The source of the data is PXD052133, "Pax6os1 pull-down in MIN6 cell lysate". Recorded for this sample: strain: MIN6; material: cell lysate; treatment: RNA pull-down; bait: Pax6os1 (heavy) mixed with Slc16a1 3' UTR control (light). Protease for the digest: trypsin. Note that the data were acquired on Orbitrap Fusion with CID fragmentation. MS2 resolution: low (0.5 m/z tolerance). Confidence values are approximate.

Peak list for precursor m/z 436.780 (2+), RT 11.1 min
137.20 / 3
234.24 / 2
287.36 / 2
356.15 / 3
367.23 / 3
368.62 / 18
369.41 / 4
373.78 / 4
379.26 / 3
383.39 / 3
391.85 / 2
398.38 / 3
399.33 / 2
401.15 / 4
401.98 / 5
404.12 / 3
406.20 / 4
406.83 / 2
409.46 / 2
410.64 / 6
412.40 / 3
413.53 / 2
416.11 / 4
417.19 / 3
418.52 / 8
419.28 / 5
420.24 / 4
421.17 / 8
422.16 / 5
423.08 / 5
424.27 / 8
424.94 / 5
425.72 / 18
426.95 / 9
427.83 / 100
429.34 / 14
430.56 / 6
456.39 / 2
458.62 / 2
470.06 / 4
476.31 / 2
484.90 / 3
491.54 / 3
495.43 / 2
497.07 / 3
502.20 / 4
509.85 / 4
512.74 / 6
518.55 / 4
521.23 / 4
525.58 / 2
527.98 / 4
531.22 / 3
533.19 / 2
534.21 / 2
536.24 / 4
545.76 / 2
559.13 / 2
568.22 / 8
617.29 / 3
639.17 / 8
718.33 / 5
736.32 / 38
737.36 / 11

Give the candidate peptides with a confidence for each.
K[Label:13C(6)15N(2)]PAAAAVTK[Label:13C(6)15N(2)]
Posterior probability: 99%

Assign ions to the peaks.
prec-H2O++ (427.83), y8 (736.32), y8++ (368.62), b5-H2O (429.34), y8 iso1 (737.36), y7 (639.17), y6 (568.22), b7 (617.29)

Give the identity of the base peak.
At m/z 427.83 the ion is prec-H2O++, which denotes the whole peptide after loss of water.